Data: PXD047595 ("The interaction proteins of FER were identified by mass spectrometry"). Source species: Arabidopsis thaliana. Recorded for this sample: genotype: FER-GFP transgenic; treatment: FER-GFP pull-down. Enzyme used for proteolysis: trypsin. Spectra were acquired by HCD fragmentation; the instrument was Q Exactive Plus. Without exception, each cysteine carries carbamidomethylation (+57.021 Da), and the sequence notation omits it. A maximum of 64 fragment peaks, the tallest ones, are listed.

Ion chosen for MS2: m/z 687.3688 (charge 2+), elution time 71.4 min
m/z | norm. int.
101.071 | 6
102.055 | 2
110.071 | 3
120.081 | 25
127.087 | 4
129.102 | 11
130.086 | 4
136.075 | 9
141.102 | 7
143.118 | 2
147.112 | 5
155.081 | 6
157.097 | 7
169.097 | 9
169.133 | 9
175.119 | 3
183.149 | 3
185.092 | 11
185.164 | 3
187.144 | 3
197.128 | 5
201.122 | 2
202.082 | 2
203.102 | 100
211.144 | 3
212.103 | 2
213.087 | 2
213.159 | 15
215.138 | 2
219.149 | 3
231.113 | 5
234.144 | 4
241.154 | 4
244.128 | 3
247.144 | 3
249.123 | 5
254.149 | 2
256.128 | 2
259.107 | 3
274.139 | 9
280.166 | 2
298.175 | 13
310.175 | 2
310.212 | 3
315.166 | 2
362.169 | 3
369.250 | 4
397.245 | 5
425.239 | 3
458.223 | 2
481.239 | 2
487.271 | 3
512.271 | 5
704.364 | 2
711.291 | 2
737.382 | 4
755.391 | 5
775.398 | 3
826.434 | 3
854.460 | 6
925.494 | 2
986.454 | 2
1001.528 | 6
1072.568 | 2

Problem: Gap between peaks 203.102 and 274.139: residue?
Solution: Taking the difference yields 71.037, in agreement with alanine (A), residue mass 71.037.

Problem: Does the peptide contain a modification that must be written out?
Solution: No, none.

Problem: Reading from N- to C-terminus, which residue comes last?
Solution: S, that is, serine.

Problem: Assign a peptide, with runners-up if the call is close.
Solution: SPLVDKDVFVAPS
Confidence: 0.99

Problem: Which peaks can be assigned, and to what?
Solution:
120.081: imm F
141.102: int AP-CO
157.097: a2
169.097: int AP
183.149: int PL-CO
185.092: b2
185.164: int LV-CO
203.102: y2
211.144: int PL
213.159: int LV
219.149: int VF-CO
244.128: int DK
247.144: int VF
256.128: y3-H2O
274.139: y3
280.166: b3-H2O
298.175: b3
310.212: int PLV
362.169: int DVF
369.250: a4
397.245: b4
425.239: int PLVD
458.223: int VDKD
512.271: b5
737.382: b7-H2O
755.391: b7
854.460: b8
1001.528: b9

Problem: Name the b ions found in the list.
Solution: b2, b3, b4, b5, b7, b8 and b9.

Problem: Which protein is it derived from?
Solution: Gamma carbonic anhydrase 2, mitochondrial (GAMMACA2, Q9C6B3), residues 52 to 64.